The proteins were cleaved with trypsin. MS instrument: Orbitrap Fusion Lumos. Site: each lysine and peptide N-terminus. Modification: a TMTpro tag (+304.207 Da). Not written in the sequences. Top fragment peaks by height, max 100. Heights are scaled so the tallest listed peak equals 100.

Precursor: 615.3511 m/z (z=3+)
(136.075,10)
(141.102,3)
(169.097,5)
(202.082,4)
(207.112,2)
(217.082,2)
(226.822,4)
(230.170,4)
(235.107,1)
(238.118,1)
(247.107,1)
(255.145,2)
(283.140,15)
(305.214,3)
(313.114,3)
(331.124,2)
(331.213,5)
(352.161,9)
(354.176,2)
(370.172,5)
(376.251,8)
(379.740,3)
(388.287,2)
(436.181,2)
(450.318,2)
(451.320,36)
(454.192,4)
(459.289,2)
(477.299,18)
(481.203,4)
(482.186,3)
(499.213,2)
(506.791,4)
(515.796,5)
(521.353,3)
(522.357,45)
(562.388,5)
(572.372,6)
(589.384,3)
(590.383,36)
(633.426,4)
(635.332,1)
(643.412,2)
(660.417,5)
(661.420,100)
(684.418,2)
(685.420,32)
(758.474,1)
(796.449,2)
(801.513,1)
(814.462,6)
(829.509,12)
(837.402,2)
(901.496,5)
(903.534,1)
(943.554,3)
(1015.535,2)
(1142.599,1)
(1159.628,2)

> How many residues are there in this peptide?
Number of residues: 12.

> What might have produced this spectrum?
ATIAPANSEYAK
P(correct): 0.99

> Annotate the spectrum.
661.420  b4
522.357  y2
590.383  b3
451.320  y1
685.420  y3
477.299  b2
283.140  int PAN
829.509  b6
136.075  imm(Y)
376.251  b1
814.462  y4
572.372  b3-H2O
169.097  int AP
370.172  int PANS
901.496  y5
562.388  a3
202.082  int NS
633.426  a4
313.114  int NSE-H2O
141.102  int AP-CO
943.554  b7
305.214  cleaved tag
499.213  int PANSE
459.289  b2-H2O
207.112  int YA-CO
1015.535  y6
1159.628  b9
217.082  int SE
796.449  y4-H2O
331.124  int NSE
354.176  int APAN
643.412  b4-H2O
1142.599  b9-NH3
801.513  a6
758.474  b5
235.107  int YA

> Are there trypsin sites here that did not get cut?
No, none.

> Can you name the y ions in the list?
y1, y2, y3, y4, y5 and y6.

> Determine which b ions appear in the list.
b1, b2, b3, b4, b5, b6, b7 and b9.